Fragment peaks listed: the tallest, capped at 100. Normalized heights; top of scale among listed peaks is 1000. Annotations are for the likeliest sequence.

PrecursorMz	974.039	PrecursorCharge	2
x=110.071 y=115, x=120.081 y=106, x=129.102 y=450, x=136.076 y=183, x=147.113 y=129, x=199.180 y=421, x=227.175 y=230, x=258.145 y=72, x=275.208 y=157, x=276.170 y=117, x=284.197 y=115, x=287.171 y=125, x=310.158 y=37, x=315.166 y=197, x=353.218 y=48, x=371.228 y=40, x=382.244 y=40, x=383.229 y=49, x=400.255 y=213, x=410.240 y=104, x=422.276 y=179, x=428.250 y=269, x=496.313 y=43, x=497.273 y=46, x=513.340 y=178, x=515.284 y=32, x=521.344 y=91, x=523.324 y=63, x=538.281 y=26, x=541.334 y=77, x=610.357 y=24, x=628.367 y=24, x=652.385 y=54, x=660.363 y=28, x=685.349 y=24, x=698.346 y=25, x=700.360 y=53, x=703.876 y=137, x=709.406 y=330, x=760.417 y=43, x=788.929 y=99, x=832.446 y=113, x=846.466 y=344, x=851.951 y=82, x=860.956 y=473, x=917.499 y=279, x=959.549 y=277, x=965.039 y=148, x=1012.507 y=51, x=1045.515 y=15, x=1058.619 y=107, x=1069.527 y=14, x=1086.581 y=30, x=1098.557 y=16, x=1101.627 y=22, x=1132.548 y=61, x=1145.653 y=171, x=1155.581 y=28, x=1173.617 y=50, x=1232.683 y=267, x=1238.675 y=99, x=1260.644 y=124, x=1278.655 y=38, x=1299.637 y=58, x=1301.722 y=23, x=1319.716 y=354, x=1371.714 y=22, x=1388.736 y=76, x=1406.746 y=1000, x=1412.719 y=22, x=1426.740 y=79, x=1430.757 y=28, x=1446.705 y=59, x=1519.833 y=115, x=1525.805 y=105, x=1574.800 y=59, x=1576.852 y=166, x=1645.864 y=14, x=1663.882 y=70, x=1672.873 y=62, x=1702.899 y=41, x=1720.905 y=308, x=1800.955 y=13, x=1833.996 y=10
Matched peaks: imm. H = 110.071, imm. F = 120.081, y1-H2O = 129.102, y1 = 147.113, a2 = 199.180, b2 = 227.175, int. LGS = 258.145, y2 = 275.208, int. FK = 276.170, b3 = 284.197, int. LGSG = 315.166, b4-H2O = 353.218, b4 = 371.228, a5 = 400.255, b5-H2O = 410.240, y3 = 422.276, b5 = 428.250, a6 = 513.340, y4 = 521.344, b6-H2O = 523.324, b6 = 541.334, b7-H2O = 610.357, b7 = 628.367, y5 = 652.385, y12++ = 660.363, y13++ = 703.876, y6 = 709.406, y14++ = 760.417, y15++ = 788.929, y16++ = 832.446, y7 = 846.466, y17-H2O++ = 851.951, y17++ = 860.956, y18++ = 917.499, y8 = 959.549, precursor-H2O++ = 965.039, y9 = 1058.619, y10 = 1145.653, y11 = 1232.683, b13 = 1238.675, y12 = 1319.716, y13-H2O = 1388.736, y13 = 1406.746, b15 = 1426.740, y14 = 1519.833, b16 = 1525.805, y15 = 1576.852, y16-H2O = 1645.864, y16 = 1663.882, b17 = 1672.873, y17-H2O = 1702.899, y17 = 1720.905, b18 = 1800.955, y18 = 1833.996
Best match: ILGSGISSSSVLHGMVFKK
Certainty: high, 99%
PTMs: none
Chemical formula: C87H147N23O25S
Share of listed intensity explained: 86%
Bonds covered: 18 of 18
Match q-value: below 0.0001
Order not shown by the fragments: none

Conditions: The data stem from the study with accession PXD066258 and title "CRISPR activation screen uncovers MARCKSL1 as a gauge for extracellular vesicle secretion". Species: Homo sapiens. Digestion: trypsin. Precursors were fragmented using HCD.